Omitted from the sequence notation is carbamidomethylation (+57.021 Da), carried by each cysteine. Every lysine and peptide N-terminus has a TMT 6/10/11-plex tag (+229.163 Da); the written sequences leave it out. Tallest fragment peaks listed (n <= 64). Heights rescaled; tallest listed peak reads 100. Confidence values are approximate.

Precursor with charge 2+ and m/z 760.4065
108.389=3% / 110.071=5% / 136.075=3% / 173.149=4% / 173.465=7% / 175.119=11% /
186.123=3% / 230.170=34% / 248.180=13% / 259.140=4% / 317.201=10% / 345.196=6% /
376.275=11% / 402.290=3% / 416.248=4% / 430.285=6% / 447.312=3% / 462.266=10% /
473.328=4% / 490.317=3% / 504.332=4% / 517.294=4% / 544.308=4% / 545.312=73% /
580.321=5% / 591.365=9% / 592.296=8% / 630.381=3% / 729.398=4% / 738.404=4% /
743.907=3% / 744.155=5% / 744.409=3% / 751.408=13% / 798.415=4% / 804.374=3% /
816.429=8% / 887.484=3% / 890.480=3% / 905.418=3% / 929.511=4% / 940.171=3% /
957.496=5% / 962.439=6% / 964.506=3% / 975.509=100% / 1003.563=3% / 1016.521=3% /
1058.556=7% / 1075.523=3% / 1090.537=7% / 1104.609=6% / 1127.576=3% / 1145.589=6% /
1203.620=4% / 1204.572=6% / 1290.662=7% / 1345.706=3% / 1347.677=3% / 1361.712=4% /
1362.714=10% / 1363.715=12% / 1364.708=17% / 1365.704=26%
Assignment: SLDPSSIESVTR, probable, 90%
PTMs: only the fixed ones
Elemental formula: C61[13C]4H111N16[15N]O24
Precursor mass error: -7.1 ppm
Explained intensity: 57%
Cleavages seen: 9 of 11
Source protein: Fe2OG dioxygenase domain-containing protein (CTHT_0047190, G0S9U3)
Position in protein: 506-517
Residues whose order the peaks leave open: P4-S5, V10-T11
Identified fragments:
108.389=3% = ? / 110.071=5% = ? / 136.075=3% = ? / 173.149=4% = ? / 173.465=7% = ? / 175.119=11% = y1 /
186.123=3% = ? / 230.170=34% = cleaved tag / 248.180=13% = ? / 259.140=4% = y2-NH3 / 317.201=10% = b1 / 345.196=6% = ? /
376.275=11% = ? / 402.290=3% = a2 / 416.248=4% = ? / 430.285=6% = b2 / 447.312=3% = ? / 462.266=10% = y4 /
473.328=4% = ? / 490.317=3% = ? / 504.332=4% = ? / 517.294=4% = ? / 544.308=4% = ? / 545.312=73% = b3 /
580.321=5% = ? / 591.365=9% = ? / 592.296=8% = ? / 630.381=3% = ? / 729.398=4% = b5 / 738.404=4% = ? /
743.907=3% = ? / 744.155=5% = ? / 744.409=3% = ? / 751.408=13% = p-H2O++ / 798.415=4% = b6-H2O / 804.374=3% = ? /
816.429=8% = b6 / 887.484=3% = ? / 890.480=3% = ? / 905.418=3% = ? / 929.511=4% = b7 / 940.171=3% = ? /
957.496=5% = y9-H2O / 962.439=6% = ? / 964.506=3% = ? / 975.509=100% = y9 / 1003.563=3% = ? / 1016.521=3% = ? /
1058.556=7% = b8 / 1075.523=3% = ? / 1090.537=7% = y10 / 1104.609=6% = ? / 1127.576=3% = b9-H2O / 1145.589=6% = b9 /
1203.620=4% = y11 / 1204.572=6% = ? / 1290.662=7% = ? / 1345.706=3% = b11 / 1347.677=3% = ? / 1361.712=4% = ? /
1362.714=10% = ? / 1363.715=12% = ? / 1364.708=17% = ? / 1365.704=26% = ?
Apparently also in the isolation window: WTLEQEQK [z=2] - 376.275 is y1 | 504.332 is y2 | 517.294 is b2 | 630.381 is b3 | 887.484 is b5 | 890.480 is y5 | 1003.563 is y6 | 1016.521 is b6 | 1104.609 is y7

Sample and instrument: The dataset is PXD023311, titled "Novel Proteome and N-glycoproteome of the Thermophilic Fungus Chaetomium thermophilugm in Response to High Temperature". Sample source (organism): Thermochaetoides thermophila. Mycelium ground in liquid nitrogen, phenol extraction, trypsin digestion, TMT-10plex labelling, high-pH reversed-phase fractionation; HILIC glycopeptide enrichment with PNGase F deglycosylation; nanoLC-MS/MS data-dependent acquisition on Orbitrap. Sample conditions: strain: CGMCC 3.17990; material: mycelium; medium: CCM medium; time: 3 days growth; temperature: 30, 50 and 55 °C mixed in one TMT set; fraction: 16. Digestion enzyme: trypsin. The measurements used Q Exactive Plus as the mass spectrometer and HCD for fragmentation.